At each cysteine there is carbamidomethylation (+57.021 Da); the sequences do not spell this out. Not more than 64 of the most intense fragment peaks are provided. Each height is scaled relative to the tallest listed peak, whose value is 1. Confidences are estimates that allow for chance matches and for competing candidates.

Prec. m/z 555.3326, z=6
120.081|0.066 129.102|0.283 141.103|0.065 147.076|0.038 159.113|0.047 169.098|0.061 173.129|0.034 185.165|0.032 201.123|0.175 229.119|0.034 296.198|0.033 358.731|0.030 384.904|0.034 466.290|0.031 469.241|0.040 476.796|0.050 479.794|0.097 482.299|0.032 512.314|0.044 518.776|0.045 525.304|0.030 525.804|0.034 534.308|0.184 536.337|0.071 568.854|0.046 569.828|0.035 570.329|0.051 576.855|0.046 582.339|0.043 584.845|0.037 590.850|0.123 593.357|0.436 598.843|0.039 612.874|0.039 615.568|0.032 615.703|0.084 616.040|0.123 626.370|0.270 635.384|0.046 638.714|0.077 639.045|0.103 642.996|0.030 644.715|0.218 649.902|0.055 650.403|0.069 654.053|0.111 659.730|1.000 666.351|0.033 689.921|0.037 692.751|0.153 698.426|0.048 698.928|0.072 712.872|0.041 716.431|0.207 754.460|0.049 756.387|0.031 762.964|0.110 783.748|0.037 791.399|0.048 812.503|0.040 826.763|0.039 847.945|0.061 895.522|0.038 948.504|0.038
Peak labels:
y6++ 358.73
y8++ +LE 479.79
y9++ +I 536.34
y10++ +N 593.36
y11++ +L 649.90
y12++ +P 698.43
y17+++ 659.73
y18+++ +V 692.75
y19+++ +A 716.43
b2 +DI 229.12
b9++ 534.31
b10++ +I 590.85
b11++ +A 626.37
b16+++ 615.70
b17+++ +S 644.72
y10-NH3++ 584.85
b9-H2O++ 525.30
b10-NH3++ 582.34
a2 201.12
b9-H2O++ isotope 525.80
b16+++ isotope 616.04
y11++ isotope 650.40
y12++ isotope 698.93
Best hit: DIKKVKPEEIAVPRLQSPLNILERRKSVA (0.90)
Mods: none
Monoisotopic mass: 3325.9562 Da
Bond coverage: 12 of 28
Precursor neutral mass: 3325.952 Da
Stretches of unproven order: D1-I2, K3-E9, P13-Q16, L22-E23, R24-A29

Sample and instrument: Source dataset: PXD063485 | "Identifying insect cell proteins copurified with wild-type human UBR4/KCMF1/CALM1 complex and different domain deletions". Material from Trichoplusia ni was analysed. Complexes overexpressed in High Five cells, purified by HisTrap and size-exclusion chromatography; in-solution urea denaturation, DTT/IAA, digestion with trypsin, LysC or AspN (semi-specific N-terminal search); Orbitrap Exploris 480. Sample conditions: strain: High Five cells; material: purified recombinant human UBR4/KCMF1/CALM1 complex with copurified insect proteins; extract: HisTrap affinity and size-exclusion purification. The digest was prepared with Asp-N. Recorded with HCD fragmentation (instrument: Orbitrap Exploris 480).